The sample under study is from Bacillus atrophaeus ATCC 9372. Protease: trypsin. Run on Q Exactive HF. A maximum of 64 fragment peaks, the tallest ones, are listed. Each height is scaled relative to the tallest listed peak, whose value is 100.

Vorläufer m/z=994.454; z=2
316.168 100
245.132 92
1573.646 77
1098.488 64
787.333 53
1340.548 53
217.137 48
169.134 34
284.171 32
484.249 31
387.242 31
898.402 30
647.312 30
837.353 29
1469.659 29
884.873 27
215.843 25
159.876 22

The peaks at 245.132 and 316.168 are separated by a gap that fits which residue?
Difference 71.036, in line with alanine (A) (residue mass 71.037).

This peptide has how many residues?
It contains 17 residues.

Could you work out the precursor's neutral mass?
It comes to 1986.893 Da, via (m/z − 1.00728) × 2.

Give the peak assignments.
y2 +HK (284.17) | y4 +AE (484.25) | y5 +Y (647.31) | y7 +NH (898.40) | y9 +AE (1098.49) | y13 (1573.65) | y13^2 (787.33) | b2 +LM (245.13) | b3 +A (316.17) | y11-NH3 (1340.55) | a2 (217.14)

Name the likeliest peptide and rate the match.
LMAVSEQMAENHYAEHK (confident)

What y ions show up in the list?
y2, y4, y5, y7, y9 and y13.